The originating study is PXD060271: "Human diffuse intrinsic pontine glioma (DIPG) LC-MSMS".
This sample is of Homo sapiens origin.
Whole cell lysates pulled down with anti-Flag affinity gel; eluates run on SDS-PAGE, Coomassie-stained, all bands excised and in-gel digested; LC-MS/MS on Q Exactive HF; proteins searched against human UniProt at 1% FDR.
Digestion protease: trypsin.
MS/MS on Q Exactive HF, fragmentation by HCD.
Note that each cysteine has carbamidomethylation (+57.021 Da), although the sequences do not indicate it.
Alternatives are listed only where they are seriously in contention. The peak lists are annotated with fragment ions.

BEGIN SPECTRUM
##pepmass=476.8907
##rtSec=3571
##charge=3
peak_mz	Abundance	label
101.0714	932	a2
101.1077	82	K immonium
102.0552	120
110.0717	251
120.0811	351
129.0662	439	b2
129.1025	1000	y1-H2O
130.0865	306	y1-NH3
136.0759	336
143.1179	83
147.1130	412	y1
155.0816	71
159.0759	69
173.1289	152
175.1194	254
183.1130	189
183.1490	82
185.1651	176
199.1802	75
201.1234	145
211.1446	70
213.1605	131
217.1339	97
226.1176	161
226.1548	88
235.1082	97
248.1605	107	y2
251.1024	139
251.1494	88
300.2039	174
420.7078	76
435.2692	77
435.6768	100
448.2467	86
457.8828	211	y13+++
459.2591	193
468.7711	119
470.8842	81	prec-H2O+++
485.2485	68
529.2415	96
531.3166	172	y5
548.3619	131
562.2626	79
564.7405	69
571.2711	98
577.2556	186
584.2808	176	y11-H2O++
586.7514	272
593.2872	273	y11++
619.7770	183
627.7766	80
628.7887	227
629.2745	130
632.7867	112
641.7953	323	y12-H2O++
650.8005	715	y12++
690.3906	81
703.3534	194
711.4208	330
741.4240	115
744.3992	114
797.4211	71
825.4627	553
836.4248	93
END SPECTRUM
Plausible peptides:
- GADSELSTVPSVTK and a calcium ion in place of two protons (+37.947 Da), position not fixed by the fragments - tentative